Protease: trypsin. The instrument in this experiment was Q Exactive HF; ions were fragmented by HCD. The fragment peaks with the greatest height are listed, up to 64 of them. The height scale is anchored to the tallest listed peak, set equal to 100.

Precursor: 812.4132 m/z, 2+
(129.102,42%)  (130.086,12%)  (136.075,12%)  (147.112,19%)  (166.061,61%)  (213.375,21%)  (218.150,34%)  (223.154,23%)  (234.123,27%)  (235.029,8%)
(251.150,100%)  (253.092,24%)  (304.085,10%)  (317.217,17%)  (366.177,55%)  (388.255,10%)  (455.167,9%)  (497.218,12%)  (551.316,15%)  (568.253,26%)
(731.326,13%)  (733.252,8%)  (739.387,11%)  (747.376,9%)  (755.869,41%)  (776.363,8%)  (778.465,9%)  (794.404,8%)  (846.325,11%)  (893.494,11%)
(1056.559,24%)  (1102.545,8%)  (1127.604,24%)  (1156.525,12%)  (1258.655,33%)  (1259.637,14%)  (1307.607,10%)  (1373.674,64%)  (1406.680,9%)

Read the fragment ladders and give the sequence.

Neutral precursor mass: 1622.812 Da, from m/z 812.4132 at charge 2+.

y ions, from the C-terminus, starting at water plus a proton (19.018):
y1 147.112: +128.094 = K
y2 218.150: +71.038 = A
y3 317.217: +99.067 = V
y4 388.255: +71.038 = A
y5 551.316: +163.061 = Y
y 1056.559: +505.243 = a stretch of undetermined residues
y 1127.604: +71.045 = A
y 1258.655: +131.051 = M
y 1373.674: +115.019 = D
From the last y ion to the whole peptide (MH+): 250.15 = a gap that could be H + L/I

b series, read from the N-terminus, beginning at a proton (1.007):
b2 251.150: +250.143 = a gap that could be H + L/I
b3 366.177: +115.027 = D
b4 497.218: +131.041 = M
b5 568.253: +71.035 = A
b6 731.326: +163.073 = Y
b 1307.607: +576.281 = a stretch of undetermined residues
b 1406.680: +99.073 = V
Step from the final b ion to the whole peptide (MH+ - H2O): 199.13 = a gap that could be A + K

Across the two ladders, b 731.326 to the complement of y 551.316: 342.18 = a gap that could be R + W

Together the steps give <250.143>DMAY<342.18>YAVAK, with each open stretch written as its mass.

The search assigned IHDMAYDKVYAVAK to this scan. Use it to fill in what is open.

Gap 250.143 -> IH (250.143)
Gap 342.18 -> DKV (342.190)
The peptide's calculated mass is 1622.813 Da.

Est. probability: 99%
Assigned peaks:
m/z 251.150: b2+
m/z 1373.674: y12+
m/z 366.177: b3+
m/z 129.102: y1-H2O+
m/z 755.869: y13++
m/z 218.150: y2+
m/z 1258.655: y11+
m/z 568.253: b5+
m/z 1127.604: y10+
m/z 1056.559: y9+
m/z 253.092: int. HD
m/z 223.154: a2+
m/z 147.112: y1+
m/z 317.217: y3+
m/z 551.316: y5+
m/z 731.326: b6+
m/z 130.086: y1-NH3+
m/z 136.075: imm. Y
m/z 497.218: b4+
m/z 388.255: y4+
m/z 1307.607: b11+
m/z 455.167: int. HDMA
m/z 1406.680: b12+